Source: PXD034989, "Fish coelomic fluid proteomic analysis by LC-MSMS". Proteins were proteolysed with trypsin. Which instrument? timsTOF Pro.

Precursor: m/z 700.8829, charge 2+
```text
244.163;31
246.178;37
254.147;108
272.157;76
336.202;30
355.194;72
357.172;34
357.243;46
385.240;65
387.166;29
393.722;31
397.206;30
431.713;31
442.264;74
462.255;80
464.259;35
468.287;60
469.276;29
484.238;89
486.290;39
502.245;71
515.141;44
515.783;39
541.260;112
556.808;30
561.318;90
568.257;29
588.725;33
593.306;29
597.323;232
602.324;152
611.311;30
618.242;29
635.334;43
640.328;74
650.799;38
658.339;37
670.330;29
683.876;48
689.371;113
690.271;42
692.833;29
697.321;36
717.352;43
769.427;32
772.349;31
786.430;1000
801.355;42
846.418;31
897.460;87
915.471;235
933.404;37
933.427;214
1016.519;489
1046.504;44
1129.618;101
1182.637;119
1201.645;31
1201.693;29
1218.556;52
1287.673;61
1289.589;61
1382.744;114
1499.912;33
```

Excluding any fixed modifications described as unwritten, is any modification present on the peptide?
No modification to report.

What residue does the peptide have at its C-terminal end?
Lysine, i.e. K.

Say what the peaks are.
246.18  y(2)
462.26  y(4)
561.32  y(5)
689.37  y(7)
786.43  y(8)
393.72  y(8)++
915.47  y(9)
1016.52  y(10)
1129.62  y(11)
1287.67  y(13)
272.16  b(3)
385.24  b(4)
486.29  b(5)
897.46  y(9)-H2O
1182.64  y(12)-H2O
635.33  y(13)-H2O++
254.15  b(3)-H2O
468.29  b(5)-H2O
597.32  b(6)-H2O
244.16  a(3)
541.26  internal PGAVTD

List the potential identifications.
{"LSALTEPGAVTDVK": "very high, 99%"}
Probable co-eluting peptide: LAGDLSEDPNFPK (2+, m/z 701.84): b(4) 357.17, y(5) 602.32, y(6) 717.35, b(8) 801.36, y(8) 933.43, y(9) 1046.50, y(11) 1218.56, y(12) 1289.59